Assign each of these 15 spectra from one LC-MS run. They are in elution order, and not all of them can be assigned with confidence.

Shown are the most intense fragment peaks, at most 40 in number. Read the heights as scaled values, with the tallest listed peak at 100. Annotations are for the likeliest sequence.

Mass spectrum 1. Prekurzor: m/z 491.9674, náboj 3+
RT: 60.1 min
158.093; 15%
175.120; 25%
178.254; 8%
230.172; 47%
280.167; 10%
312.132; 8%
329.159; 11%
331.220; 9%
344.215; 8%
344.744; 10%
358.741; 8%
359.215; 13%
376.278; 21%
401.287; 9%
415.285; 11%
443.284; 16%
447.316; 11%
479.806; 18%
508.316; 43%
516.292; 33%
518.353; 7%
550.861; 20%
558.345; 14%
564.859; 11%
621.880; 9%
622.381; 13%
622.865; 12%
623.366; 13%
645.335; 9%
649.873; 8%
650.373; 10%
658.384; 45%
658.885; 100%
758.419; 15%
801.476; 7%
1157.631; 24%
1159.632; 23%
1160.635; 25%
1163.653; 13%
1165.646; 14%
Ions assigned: 175.120 y_1+ +R, 516.292 y_5+, 645.335 y_6+ +E, 758.419 y_7+ +L, 558.345 y_8++ +K[TMT6plex], 359.215 b_1+ +[TMT6plex]-E, 358.741 b_2++ +K[TMT6plex], 415.285 b_3++ +L, 479.806 b_4++ +E, 508.316 b_5++ +G, 564.859 b_6++ +I, 621.880 b_7++ +N, 158.093 y_1-NH3+, 329.159 y_3-NH3+, 331.220 a_1+, 230.172 cleaved tag, 622.381 b_7++ isotope
Peptide call: [TMT6plex]-EK[TMT6plex]LEGINGR
Reliability: 0.99
Other candidates: none
Elemental formula: C58[13C]8H114N16[15N]2O19 | Theoretical neutral mass: 1472.8717 Da | Measured neutral mass: 1472.880 Da

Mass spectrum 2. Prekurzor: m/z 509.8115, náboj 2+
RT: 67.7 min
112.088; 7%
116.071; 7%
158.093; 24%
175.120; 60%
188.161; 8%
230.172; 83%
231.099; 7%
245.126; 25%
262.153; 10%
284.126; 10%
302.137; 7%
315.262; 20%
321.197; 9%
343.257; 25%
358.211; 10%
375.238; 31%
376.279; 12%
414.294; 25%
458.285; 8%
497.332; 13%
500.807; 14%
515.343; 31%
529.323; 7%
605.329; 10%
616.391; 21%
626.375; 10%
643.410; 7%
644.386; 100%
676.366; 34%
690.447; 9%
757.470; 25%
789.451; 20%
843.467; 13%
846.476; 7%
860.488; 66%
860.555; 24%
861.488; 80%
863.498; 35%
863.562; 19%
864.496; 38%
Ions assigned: 175.120 y_1+ +R, 262.153 y_2+ +S, 375.238 y_3+ +L, 605.329 y_5+ +TE, 676.366 y_6+ +A, 343.257 b_1+ +[TMT6plex]-L, 414.294 b_2+ +A, 515.343 b_3+ +T, 644.386 b_4+ +E, 757.470 b_5+ +L, 158.093 y_1-NH3+, 245.126 y_2-NH3+, 358.211 y_3-NH3+, 497.332 b_3-H2O+, 626.375 b_4-H2O+, 315.262 a_1+, 616.391 a_4+, 500.807 precursor-H2O++, 231.099 int. TE, 284.126 int. ATE-H2O, 302.137 int. ATE, 112.088 R-NH3 immonium, 230.172 cleaved tag
Peptide call: [TMT6plex]-LATELSR
Reliability: 0.99
Other candidates: none
Elemental formula: C41[13C]4H80N11[15N]O14 | Theoretical neutral mass: 1017.6021 Da | Measured neutral mass: 1017.608 Da

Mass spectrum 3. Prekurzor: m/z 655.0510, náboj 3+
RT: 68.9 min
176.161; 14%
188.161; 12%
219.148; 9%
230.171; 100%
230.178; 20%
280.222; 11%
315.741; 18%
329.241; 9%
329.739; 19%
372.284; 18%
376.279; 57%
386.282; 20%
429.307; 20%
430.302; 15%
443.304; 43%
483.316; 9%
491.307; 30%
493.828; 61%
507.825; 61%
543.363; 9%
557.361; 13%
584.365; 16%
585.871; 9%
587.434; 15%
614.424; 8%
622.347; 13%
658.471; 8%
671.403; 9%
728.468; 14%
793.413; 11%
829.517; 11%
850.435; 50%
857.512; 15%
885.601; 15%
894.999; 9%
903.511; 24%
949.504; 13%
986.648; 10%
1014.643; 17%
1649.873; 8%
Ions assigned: 376.279 y_1+ +K[TMT6plex], 491.307 y_2+ +D, 622.347 y_3+ +M, 793.413 y_5+ +GN, 850.435 y_6+ +G, 949.504 y_7+ +V, 587.434 b_1+ +[TMT6plex]-K[TMT6plex], 658.471 b_2+ +A, 329.739 b_2++, 386.282 b_3++ +L, 885.601 b_4+ +N, 443.304 b_4++, 1014.643 b_5+ +E, 507.825 b_5++, 557.361 b_6++ +V, 585.871 b_7++ +G, 671.403 b_9++ +GN, 986.648 a_5+, 230.171 cleaved tag
Peptide call: [TMT6plex]-K[TMT6plex]ALNEVGGNMDK[TMT6plex]
Reliability: 0.99
Other candidates: none
Elemental formula: C76[13C]12H150N19[15N]3O25S | Theoretical neutral mass: 1962.1177 Da | Measured neutral mass: 1962.131 Da

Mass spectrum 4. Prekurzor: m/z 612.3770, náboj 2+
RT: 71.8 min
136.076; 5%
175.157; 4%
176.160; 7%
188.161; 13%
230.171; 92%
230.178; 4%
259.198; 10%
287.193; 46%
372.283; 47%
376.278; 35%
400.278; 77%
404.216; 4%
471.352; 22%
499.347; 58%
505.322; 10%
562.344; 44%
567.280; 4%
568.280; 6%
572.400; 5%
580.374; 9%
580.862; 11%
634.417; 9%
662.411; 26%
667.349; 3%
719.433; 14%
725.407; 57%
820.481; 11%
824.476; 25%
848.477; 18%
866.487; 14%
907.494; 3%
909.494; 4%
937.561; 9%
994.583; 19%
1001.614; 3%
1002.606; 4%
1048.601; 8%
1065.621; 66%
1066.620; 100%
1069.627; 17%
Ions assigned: 376.278 y_1+ +K[TMT6plex], 505.322 y_2+ +E, 562.344 y_3+ +G, 725.407 y_4+ +Y, 824.476 y_5+ +V, 937.561 y_6+ +L, 287.193 b_1+ +[TMT6plex]-G, 400.278 b_2+ +L, 499.347 b_3+ +V, 662.411 b_4+ +Y, 719.433 b_5+ +G, 848.477 b_6+ +E, 259.198 a_1+, 372.283 a_2+, 471.352 a_3+, 634.417 a_4+, 820.481 a_6+, 136.076 Y immonium, 230.171 cleaved tag
Peptide call: [TMT6plex]-GLVYGEK[TMT6plex]
Reliability: 0.99
Other candidates: none
Elemental formula: C51[13C]8H96N10[15N]2O15 | Theoretical neutral mass: 1222.7327 Da | Measured neutral mass: 1222.739 Da

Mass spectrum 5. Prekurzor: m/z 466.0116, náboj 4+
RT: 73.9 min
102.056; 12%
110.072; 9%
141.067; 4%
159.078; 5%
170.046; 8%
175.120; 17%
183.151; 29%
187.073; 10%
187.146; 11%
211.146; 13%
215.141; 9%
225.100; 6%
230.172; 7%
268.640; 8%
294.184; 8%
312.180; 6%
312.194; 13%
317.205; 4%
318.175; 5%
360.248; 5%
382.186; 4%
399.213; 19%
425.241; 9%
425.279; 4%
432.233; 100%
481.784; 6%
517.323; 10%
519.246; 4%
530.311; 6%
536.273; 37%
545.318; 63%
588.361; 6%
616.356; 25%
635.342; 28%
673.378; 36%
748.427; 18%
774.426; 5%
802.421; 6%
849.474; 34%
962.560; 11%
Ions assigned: 175.120 y_1+ +R, 312.180 y_2+ +H, 399.213 y_3+ +S, 536.273 y_4+ +H, 268.640 y_4++, 635.342 y_5+ +V, 318.175 y_5++, 748.427 y_6+ +L, 849.474 y_7+ +T, 425.241 y_7++, 962.560 y_8+ +L, 481.784 y_8++, 530.311 y_9++ +P, 317.205 b_1+ +[TMT6plex]-S, 432.233 b_2+ +D, 545.318 b_3+ +L, 616.356 b_4+ +A, 673.378 b_5+ +G, 802.421 b_6+ +E, 382.186 y_3-NH3+, 519.246 y_4-NH3+, 517.323 a_3+, 588.361 a_4+, 774.426 a_6+, 159.078 int. GE-CO, 183.151 int. PL-CO, 187.073 int. GE, 187.146 int. LT-CO, 211.146 int. PL, 215.141 int. LT, 225.100 int. HS, 294.184 int. PLT-H2O, 312.194 int. PLT, 425.279 int. PLTL, 102.056 E immonium, 110.072 H immonium, 230.172 cleaved tag
Peptide call: [TMT6plex]-SDLAGEPLTLVHSHR
Reliability: 0.99
Other candidates: none
Elemental formula: C78[13C]4H134N23[15N]O25 | Theoretical neutral mass: 1860.0057 Da | Measured neutral mass: 1860.017 Da

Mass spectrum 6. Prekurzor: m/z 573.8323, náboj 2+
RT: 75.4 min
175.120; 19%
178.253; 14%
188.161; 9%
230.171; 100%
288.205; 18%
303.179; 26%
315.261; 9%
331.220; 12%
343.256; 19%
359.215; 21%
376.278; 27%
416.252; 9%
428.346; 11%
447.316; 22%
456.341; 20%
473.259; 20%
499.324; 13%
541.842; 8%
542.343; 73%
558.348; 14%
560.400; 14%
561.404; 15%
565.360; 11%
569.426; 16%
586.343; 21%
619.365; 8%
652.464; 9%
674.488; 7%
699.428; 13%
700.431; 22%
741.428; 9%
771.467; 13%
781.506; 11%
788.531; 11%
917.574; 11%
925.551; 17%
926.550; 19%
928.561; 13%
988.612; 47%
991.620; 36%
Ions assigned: 175.120 y_1+ +R, 288.205 y_2+ +L, 230.171 cleaved tag
Peptide call: [TMT6plex]-AAIVC[Carbamidomethyl]DLR
Reliability: 0.60
Other candidates: something unlisted - 0.40
Measured neutral mass: 1145.650 Da

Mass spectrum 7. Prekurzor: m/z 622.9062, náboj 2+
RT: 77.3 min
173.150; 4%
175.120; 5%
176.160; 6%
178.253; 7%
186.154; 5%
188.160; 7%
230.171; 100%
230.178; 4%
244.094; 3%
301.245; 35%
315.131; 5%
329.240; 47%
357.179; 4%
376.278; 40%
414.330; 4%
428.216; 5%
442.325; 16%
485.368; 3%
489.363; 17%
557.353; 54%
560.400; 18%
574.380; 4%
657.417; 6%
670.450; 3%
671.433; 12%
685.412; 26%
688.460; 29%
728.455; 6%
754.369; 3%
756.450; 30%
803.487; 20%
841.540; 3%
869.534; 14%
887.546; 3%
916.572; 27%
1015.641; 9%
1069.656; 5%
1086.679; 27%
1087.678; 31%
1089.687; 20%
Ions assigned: 376.278 y_1+ +K[TMT6plex], 489.363 y_2+ +I, 560.400 y_3+ +A, 688.460 y_4+ +Q, 803.487 y_5+ +D, 916.572 y_6+ +I, 329.240 b_1+ +[TMT6plex]-V, 442.325 b_2+ +I, 557.353 b_3+ +D, 685.412 b_4+ +Q, 756.450 b_5+ +A, 869.534 b_6+ +I, 670.450 y_4-H2O+, 671.433 y_4-NH3+, 301.245 a_1+, 414.330 a_2+, 657.417 a_4+, 728.455 a_5+, 841.540 a_6+, 244.094 int. DQ, 315.131 int. DQA, 357.179 int. IDQ, 428.216 int. IDQA, 230.171 cleaved tag
Peptide call: [TMT6plex]-VIDQAIK[TMT6plex]
Reliability: 0.99
Other candidates: none
Elemental formula: C51[13C]8H103N11[15N]2O15 | Theoretical neutral mass: 1243.7906 Da | Measured neutral mass: 1243.798 Da

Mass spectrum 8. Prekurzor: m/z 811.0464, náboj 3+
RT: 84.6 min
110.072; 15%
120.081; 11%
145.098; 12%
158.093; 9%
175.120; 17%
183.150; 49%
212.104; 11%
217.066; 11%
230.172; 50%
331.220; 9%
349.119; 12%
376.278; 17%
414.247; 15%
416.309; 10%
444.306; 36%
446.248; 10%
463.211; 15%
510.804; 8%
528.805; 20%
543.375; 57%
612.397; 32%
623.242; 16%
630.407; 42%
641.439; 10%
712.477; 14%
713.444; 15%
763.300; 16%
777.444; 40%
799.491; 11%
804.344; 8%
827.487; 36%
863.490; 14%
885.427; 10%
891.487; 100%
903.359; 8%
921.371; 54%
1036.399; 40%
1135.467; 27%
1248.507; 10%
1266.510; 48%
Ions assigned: 175.120 y_1+ +R, 463.211 y_4+ +GAC[Carbamidomethyl], 623.242 y_5+ +C[Carbamidomethyl], 331.220 b_1+ +[TMT6plex]-T, 444.306 b_2+ +I, 543.375 b_3+ +V, 630.407 b_4+ +S, 777.444 b_5+ +M[Oxidation], 891.487 b_6+ +N, 158.093 y_1-NH3+, 1266.510 y_12-CH4SO+, 612.397 b_4-H2O+, 713.444 b_5-CH4SO+, 827.487 b_6-CH4SO+, 416.309 a_2+, 863.490 a_6+, 212.104 int. NP, 349.119 int. SM[Oxidation]N, 230.172 cleaved tag
Peptide call: [TMT6plex]-TIVSM[Oxidation]NPIM[Oxidation]VDGTGMC[Carbamidomethyl]GAC[Carbamidomethyl]R
Reliability: 0.65
Other candidates: [TMT6plex]-TIVSM[Oxidation]NPIMVDGTGM[Oxidation]C[Carbamidomethyl]GAC[Carbamidomethyl]R - 0.25
Measured neutral mass: 2430.117 Da

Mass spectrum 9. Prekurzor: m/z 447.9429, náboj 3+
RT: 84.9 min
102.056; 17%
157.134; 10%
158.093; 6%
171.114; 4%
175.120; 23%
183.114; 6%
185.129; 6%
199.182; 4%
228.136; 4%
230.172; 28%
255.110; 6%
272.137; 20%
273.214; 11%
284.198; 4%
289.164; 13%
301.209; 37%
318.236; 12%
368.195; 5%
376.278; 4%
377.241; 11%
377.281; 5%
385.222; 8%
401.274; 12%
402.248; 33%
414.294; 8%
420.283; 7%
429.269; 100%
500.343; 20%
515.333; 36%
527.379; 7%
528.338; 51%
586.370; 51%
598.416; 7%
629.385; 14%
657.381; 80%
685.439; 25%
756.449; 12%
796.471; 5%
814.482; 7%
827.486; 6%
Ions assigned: 175.120 y_1+ +R, 289.164 y_2+ +N, 402.248 y_3+ +L, 515.333 y_4+ +L, 586.370 y_5+ +A, 685.439 y_6+ +V, 814.482 y_7+ +E, 301.209 b_1+ +[TMT6plex]-A, 429.269 b_2+ +Q, 528.338 b_3+ +V, 657.381 b_4+ +E, 756.449 b_5+ +V, 827.486 b_6+ +A, 158.093 y_1-NH3+, 272.137 y_2-NH3+, 385.222 y_3-NH3+, 796.471 y_7-H2O+, 273.214 a_1+, 401.274 a_2+, 500.343 a_3+, 629.385 a_4+, 157.134 int. AL-CO, 171.114 int. VA, 185.129 int. AL, 228.136 int. QV, 284.198 int. VAL, 102.056 E immonium, 230.172 cleaved tag
Peptide call: [TMT6plex]-AQVEVALLNR
Reliability: 0.99
Other candidates: none
Elemental formula: C56[13C]4H105N16[15N]O17 | Theoretical neutral mass: 1340.7979 Da | Measured neutral mass: 1340.807 Da

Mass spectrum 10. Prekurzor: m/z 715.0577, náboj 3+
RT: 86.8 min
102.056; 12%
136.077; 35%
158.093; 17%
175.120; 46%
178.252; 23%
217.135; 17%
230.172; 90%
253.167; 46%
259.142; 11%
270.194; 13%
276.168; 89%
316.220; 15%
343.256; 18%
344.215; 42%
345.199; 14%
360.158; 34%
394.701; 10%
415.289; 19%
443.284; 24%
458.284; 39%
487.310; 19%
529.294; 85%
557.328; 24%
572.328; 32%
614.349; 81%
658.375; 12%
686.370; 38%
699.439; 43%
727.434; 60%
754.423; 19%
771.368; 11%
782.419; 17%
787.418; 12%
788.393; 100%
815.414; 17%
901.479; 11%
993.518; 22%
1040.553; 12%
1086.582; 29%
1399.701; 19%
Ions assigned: 175.120 y_1+ +R, 276.168 y_2+ +T, 788.393 y_7+, 394.701 y_7++, 529.294 y_9++ +LR, 344.215 b_1+ +[TMT6plex]-N, 443.284 b_2+ +V, 557.328 b_3+ +N, 614.349 b_4+ +G, 727.434 b_5+ +L, 1086.582 b_8+ +PFD, 158.093 y_1-NH3+, 259.142 y_2-NH3+, 771.368 y_7-NH3+, 1040.553 y_9-NH3+, 1399.701 y_12-NH3+, 316.220 a_1+, 415.289 a_2+, 699.439 a_5+, 270.194 int. LR, 360.158 int. PFD, 102.056 E immonium, 230.172 cleaved tag
Peptide call: [TMT6plex]-NVNGLPFDLRPSAQETR
Reliability: 0.99
Other candidates: none
Elemental formula: C90[13C]4H152N27[15N]O29 | Theoretical neutral mass: 2142.1385 Da | Measured neutral mass: 2142.151 Da

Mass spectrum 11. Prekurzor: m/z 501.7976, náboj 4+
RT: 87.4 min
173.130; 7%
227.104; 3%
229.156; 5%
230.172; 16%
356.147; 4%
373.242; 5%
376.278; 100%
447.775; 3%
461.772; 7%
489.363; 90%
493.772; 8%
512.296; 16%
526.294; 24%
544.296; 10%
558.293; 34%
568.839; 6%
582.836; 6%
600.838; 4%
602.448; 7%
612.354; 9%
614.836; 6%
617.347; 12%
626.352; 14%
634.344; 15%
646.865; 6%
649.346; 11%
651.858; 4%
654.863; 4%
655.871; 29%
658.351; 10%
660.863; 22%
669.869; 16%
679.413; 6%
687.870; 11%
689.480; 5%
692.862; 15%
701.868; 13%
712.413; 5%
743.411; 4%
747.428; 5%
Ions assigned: 376.278 y_1+ +K[TMT6plex], 489.363 y_2+ +I, 602.448 y_3+ +I, 689.480 y_4+ +S, 493.772 b_6++, 558.293 b_7++ +E, 614.836 b_8++ +I, 658.351 b_9++ +S, 701.868 b_10++ +S, 743.411 b_4-NH3+, 649.346 b_9-H2O++, 692.862 b_10-H2O++, 227.104 int. PE, 356.147 int. PEE, 230.172 cleaved tag
Peptide call: [TMT6plex]-M[Oxidation]NLRPEEISSIIK[TMT6plex]
Reliability: 0.99
Other candidates: none
Elemental formula: C82[13C]8H156N20[15N]2O26S | Theoretical neutral mass: 2003.1491 Da | Measured neutral mass: 2003.161 Da

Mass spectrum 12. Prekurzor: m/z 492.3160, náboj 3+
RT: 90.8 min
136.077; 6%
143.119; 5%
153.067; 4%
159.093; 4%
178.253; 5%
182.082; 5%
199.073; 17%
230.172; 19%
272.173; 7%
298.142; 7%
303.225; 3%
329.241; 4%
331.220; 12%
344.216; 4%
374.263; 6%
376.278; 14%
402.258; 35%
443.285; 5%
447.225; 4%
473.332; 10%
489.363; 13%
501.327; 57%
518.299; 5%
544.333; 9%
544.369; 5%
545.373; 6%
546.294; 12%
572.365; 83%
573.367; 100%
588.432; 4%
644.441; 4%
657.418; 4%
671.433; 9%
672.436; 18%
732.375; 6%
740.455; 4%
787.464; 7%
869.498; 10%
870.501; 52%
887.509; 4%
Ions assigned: 376.278 y_1+ +K[TMT6plex], 489.363 y_2+ +I, 588.432 y_3+ +V, 344.216 b_1+ +[TMT6plex]-N, 443.285 b_2+ +V, 544.333 b_3+ +T, 657.418 b_4+ +I, 887.509 b_6+ +TE, 740.455 b_5-H2O+, 869.498 b_6-H2O+, 230.172 cleaved tag
Peptide call: [TMT6plex]-NVTITEVIK[TMT6plex]
Reliability: 0.90
Other candidates: none
Elemental formula: C61[13C]8H121N13[15N]2O19 | Theoretical neutral mass: 1473.9172 Da | Measured neutral mass: 1473.926 Da

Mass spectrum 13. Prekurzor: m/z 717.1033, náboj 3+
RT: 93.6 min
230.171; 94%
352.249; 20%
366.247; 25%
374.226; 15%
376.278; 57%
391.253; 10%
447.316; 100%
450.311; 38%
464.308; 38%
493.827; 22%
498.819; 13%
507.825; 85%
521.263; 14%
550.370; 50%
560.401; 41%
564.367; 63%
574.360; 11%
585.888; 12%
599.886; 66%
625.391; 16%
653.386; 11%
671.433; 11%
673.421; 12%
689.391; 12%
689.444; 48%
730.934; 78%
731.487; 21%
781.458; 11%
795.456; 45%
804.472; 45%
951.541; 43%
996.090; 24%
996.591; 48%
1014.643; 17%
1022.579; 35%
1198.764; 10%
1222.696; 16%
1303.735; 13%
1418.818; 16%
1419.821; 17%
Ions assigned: 376.278 y_1+ +K[TMT6plex], 447.316 y_2+ +A, 560.401 y_3+ +I, 689.444 y_4+ +E, 804.472 y_5+ +D, 951.541 y_6+ +F, 1022.579 y_7+ +A, 1222.696 y_9+ +SL, 1418.818 y_11+ +PV, 374.226 b_2+ +[TMT6plex]-GS, 731.487 b_3+ +K[TMT6plex], 366.247 b_3++, 464.308 b_5++ +PV, 1014.643 b_6+ +S, 507.825 b_6++, 564.367 b_7++ +L, 1198.764 b_8+ +A, 599.886 b_8++, 673.421 b_9++ +F, 730.934 b_10++ +D, 795.456 b_11++ +E, 671.433 y_4-H2O+, 498.819 b_6-H2O++, 230.171 cleaved tag, 1419.821 y_11+ isotope
Peptide call: [TMT6plex]-GSK[TMT6plex]PVSLAFDEIAK[TMT6plex]
Reliability: 0.99
Other candidates: none
Elemental formula: C90[13C]12H168N19[15N]3O27 | Theoretical neutral mass: 2148.2763 Da | Measured neutral mass: 2148.288 Da

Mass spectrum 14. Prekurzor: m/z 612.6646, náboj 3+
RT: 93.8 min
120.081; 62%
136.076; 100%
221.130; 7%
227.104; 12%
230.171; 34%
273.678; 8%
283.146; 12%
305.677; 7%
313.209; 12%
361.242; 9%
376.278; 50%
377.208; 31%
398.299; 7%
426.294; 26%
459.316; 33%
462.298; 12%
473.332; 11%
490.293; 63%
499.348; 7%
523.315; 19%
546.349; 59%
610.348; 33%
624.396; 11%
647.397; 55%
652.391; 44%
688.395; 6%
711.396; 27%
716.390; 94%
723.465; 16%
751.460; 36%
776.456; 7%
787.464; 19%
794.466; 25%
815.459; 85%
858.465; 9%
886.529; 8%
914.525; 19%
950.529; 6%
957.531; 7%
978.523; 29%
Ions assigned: 376.278 y_1+ +K[TMT6plex], 523.315 y_2+ +M[Oxidation], 610.348 y_3+ +S, 305.677 y_3++, 711.396 y_4+ +T, 858.465 y_5+ +F, 377.208 b_1+ +[TMT6plex]-M[Oxidation], 490.293 b_2+ +I, 716.390 b_4+ +PE, 815.459 b_5+ +V, 978.523 b_6+ +Y, 459.316 y_2-CH4SO+, 546.349 y_3-CH4SO+, 273.678 y_3-CH4SO++, 647.397 y_4-CH4SO+, 794.466 y_5-CH4SO+, 957.531 y_6-CH4SO+, 426.294 b_2-CH4SO+, 652.391 b_4-CH4SO+, 751.460 b_5-CH4SO+, 914.525 b_6-CH4SO+, 462.298 a_2+, 688.395 a_4+, 787.464 a_5+, 950.529 a_6+, 227.104 int. PE, 120.081 F immonium, 136.076 Y immonium, 230.171 cleaved tag
Peptide call: [TMT6plex]-M[Oxidation]IPEVYFTSM[Oxidation]K[TMT6plex]
Reliability: 0.99
Other candidates: none
Elemental formula: C78[13C]8H136N14[15N]2O23S2 | Theoretical neutral mass: 1834.9615 Da | Measured neutral mass: 1834.972 Da

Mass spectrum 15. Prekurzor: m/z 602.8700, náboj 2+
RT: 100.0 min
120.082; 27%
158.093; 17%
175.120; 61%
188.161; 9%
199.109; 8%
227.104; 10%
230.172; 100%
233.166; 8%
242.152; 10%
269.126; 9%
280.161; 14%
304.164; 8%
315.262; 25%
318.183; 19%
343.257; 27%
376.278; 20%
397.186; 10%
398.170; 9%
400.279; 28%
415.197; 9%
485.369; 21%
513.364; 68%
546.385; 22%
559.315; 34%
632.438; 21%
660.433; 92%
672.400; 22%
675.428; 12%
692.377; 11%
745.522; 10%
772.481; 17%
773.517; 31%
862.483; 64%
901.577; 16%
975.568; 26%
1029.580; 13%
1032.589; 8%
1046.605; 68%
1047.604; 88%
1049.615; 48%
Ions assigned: 175.120 y_1+ +R, 304.164 y_2+ +E, 692.377 y_5+ +FLQ, 862.483 y_7+ +GL, 343.257 b_1+ +[TMT6plex]-I, 400.279 b_2+ +G, 513.364 b_3+ +L, 660.433 b_4+ +F, 773.517 b_5+ +L, 901.577 b_6+ +Q, 158.093 y_1-NH3+, 415.197 y_3-NH3+, 315.262 a_1+, 485.369 a_3+, 632.438 a_4+, 745.522 a_5+, 242.152 int. LQ, 318.183 int. GLF, 120.082 F immonium, 230.172 cleaved tag
Peptide call: [TMT6plex]-IGLFLQER
Reliability: 0.99
Other candidates: none
Elemental formula: C53[13C]4H94N13[15N]O14 | Theoretical neutral mass: 1203.7178 Da | Measured neutral mass: 1203.725 Da

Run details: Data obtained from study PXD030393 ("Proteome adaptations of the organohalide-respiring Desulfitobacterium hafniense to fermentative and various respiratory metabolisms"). Sampled organism(s): Desulfitobacterium hafniense DCB-2. Cell pellets sonicated, SDS-solubilised, FASP digestion with Lys-C/trypsin, TMT10plex labelling, pooled, OFF-Gel fractionation into 12 fractions; nano RP C18 LC on Orbitrap Fusion Lumos, top-speed DDA with HCD. Sample conditions: strain: DCB-2; material: cells; extract: OFF-Gel peptide fraction; fraction: 07. Digestion enzyme: trypsin. Mass spectrometer Orbitrap Fusion Lumos, fragmentation HCD.